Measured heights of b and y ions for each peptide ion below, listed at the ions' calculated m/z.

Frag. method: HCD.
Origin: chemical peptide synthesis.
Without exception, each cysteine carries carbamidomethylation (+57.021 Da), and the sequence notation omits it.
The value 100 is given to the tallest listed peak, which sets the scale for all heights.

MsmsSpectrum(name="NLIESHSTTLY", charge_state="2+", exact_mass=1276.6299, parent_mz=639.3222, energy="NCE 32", msms={182.081: (100, "y1"), 228.134: (83, "b2"), 295.165: (39, "y2"), 341.218: (37, "b3"), 470.261: (3, "b4"), 557.293: (3, "b5"), 694.352: (12, "b6"), 721.352: (16, "y6"), 781.384: (17, "b7"), 808.384: (18, "y7"), 882.432: (12, "b8"), 983.479: (40, "b9"), 1050.510: (52, "y9"), 1096.563: (7, "b10")})

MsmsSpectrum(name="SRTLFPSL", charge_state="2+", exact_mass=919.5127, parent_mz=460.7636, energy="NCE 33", msms={132.102: (20, "y1"), 219.134: (12, "y2"), 244.140: (2, "b2"), 316.187: (24, "y3"), 345.188: (5, "b3"), 458.272: (25, "b4"), 463.255: (1, "y4"), 605.341: (100, "b5"), 789.425: (13, "b7")})

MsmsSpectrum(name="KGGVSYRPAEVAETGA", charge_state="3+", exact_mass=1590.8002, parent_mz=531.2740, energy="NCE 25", msms={147.076: (47, "y2"), 248.124: (26, "y3"), 374.709: (1, "b7^2"), 377.167: (2, "y4"), 523.275: (7, "b10^2"), 572.809: (21, "b11^2"), 608.328: (41, "b12^2"), 672.849: (100, "b13^2"), 723.373: (85, "b14^2"), 751.884: (40, "b15^2")})

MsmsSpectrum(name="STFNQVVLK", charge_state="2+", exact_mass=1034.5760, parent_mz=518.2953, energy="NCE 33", msms={147.113: (43, "y1"), 189.087: (49, "b2"), 260.197: (46, "y2"), 359.265: (43, "y3"), 424.255: (5, "y7^2"), 450.198: (4, "b4"), 458.334: (27, "y4"), 578.257: (4, "b5"), 586.392: (29, "y5"), 677.325: (2, "b6"), 700.435: (99, "y6"), 776.394: (1, "b7"), 847.504: (100, "y7"), 948.551: (4, "y8")})

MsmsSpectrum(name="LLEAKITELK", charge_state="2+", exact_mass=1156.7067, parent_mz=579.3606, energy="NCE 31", msms={147.113: (31, "y1"), 227.175: (61, "b2"), 260.197: (49, "y2"), 356.218: (20, "b3"), 366.237: (2, "y6^2"), 389.239: (5, "y3"), 401.755: (11, "y7^2"), 427.255: (10, "b4"), 466.277: (26, "y8^2"), 490.287: (23, "y4"), 522.819: (61, "y9^2"), 555.350: (7, "b5"), 603.371: (30, "y5"), 668.434: (10, "b6"), 731.466: (25, "y6"), 769.482: (3, "b7"), 802.503: (51, "y7"), 898.524: (20, "b8"), 931.546: (100, "y8"), 1011.608: (7, "b9"), 1044.630: (11, "y9")})

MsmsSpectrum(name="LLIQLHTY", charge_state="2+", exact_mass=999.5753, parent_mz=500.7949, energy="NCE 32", msms={182.081: (21, "y1"), 227.175: (79, "b2"), 283.129: (7, "y2"), 387.711: (9, "y6^2"), 420.188: (69, "y3"), 533.272: (33, "y4"), 661.330: (43, "y5"), 774.414: (100, "y6"), 887.499: (27, "y7")})

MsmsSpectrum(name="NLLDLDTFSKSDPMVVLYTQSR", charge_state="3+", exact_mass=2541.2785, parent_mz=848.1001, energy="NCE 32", msms={175.119: (25, "y1"), 228.134: (63, "b2"), 341.218: (30, "b3"), 390.210: (11, "y3"), 456.245: (27, "b4"), 491.257: (29, "y4"), 654.321: (83, "y5"), 767.405: (87, "y6"), 866.473: (100, "y7"), 929.972: (15, "y16^2"), 965.541: (48, "y8"), 987.485: (16, "y17^2"), 1044.027: (11, "y18^2"), 1096.582: (14, "y9"), 1101.541: (25, "y19^2"), 1158.083: (22, "y20^2"), 1184.591: (11, "b21^2"), 1193.635: (79, "y10"), 1308.662: (20, "y11"), 1349.658: (29, "b12"), 1395.694: (26, "y12"), 1610.821: (13, "y14")})

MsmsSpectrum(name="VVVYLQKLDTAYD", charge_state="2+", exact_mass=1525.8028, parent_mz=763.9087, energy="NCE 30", msms={134.045: (4, "y1"), 199.144: (100, "b2"), 297.108: (57, "y2"), 298.213: (44, "b3"), 368.145: (3, "y3"), 461.276: (12, "b4"), 469.193: (1, "y4"), 529.816: (2, "b9^2"), 574.360: (8, "b5"), 580.340: (3, "b10^2"), 702.419: (6, "b6"), 825.399: (14, "y7"), 830.513: (2, "b7"), 943.598: (5, "b8"), 953.457: (13, "y8"), 1058.625: (6, "b9"), 1066.542: (15, "y9"), 1159.672: (3, "b10"), 1229.605: (16, "y10"), 1328.673: (11, "y11")})

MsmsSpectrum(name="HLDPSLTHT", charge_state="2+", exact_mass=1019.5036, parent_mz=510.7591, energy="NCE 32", msms={120.066: (42, "y1"), 251.150: (100, "b2"), 257.124: (73, "y2"), 358.172: (23, "y3"), 366.177: (70, "b3"), 442.230: (7, "y8^2"), 451.230: (11, "b8^2"), 471.256: (5, "y4"), 550.262: (8, "b5"), 558.288: (5, "y5"), 655.341: (75, "y6"), 663.346: (18, "b6"), 764.394: (39, "b7"), 770.368: (39, "y7"), 883.452: (20, "y8"), 901.453: (5, "b8")})

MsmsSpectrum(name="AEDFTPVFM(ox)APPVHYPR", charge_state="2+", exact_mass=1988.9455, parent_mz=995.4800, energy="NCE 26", msms={175.119: (4, "y1"), 201.087: (5, "b2"), 272.172: (22, "y2"), 316.114: (19, "b3"), 435.235: (16, "y3"), 463.182: (6, "b4"), 564.230: (20, "b5"), 572.294: (20, "y4"), 615.808: (8, "y10^2"), 661.283: (4, "b6"), 713.869: (100, "y12^2"), 760.351: (6, "b7"), 764.392: (18, "y13^2"), 768.415: (7, "y6"), 837.927: (7, "y14^2"), 865.468: (72, "y7"), 895.440: (8, "y15^2"), 907.420: (5, "b8"), 936.505: (29, "y8"), 1054.455: (4, "b9"), 1083.540: (16, "y9"), 1125.492: (8, "b10"), 1230.609: (23, "y10"), 1329.677: (3, "y11"), 1418.666: (2, "b13"), 1426.730: (53, "y12"), 1527.778: (5, "y13"), 1555.725: (5, "b14"), 1718.788: (4, "b15")})

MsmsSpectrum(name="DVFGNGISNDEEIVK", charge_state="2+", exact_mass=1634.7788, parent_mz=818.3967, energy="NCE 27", msms={147.113: (10, "y1"), 215.103: (24, "b2"), 246.181: (11, "y2"), 359.265: (6, "y3"), 362.171: (7, "b3"), 419.193: (5, "b4"), 488.308: (4, "y4"), 533.235: (3, "b5"), 590.257: (11, "b6"), 609.304: (3, "y11^2"), 617.350: (7, "y5"), 637.815: (4, "y12^2"), 703.341: (9, "b7"), 711.349: (25, "y13^2"), 732.377: (6, "y6"), 790.373: (1, "b8"), 846.420: (14, "y7"), 933.452: (100, "y8"), 1046.536: (14, "y9"), 1103.558: (37, "y10"), 1217.601: (17, "y11"), 1274.622: (33, "y12"), 1421.691: (8, "y13")})

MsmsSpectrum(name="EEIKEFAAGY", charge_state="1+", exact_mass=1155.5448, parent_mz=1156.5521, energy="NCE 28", msms={182.081: (1, "y1"), 239.103: (3, "y2"), 259.092: (48, "b2"), 310.140: (4, "y3"), 372.177: (33, "b3"), 381.177: (3, "y4"), 500.271: (24, "b4"), 528.245: (6, "y5"), 629.314: (100, "b5"), 657.288: (6, "y6"), 776.383: (74, "b6"), 785.383: (50, "y7"), 847.420: (71, "b7"), 898.467: (27, "y8"), 918.457: (76, "b8"), 975.478: (30, "b9"), 1027.510: (3, "y9")})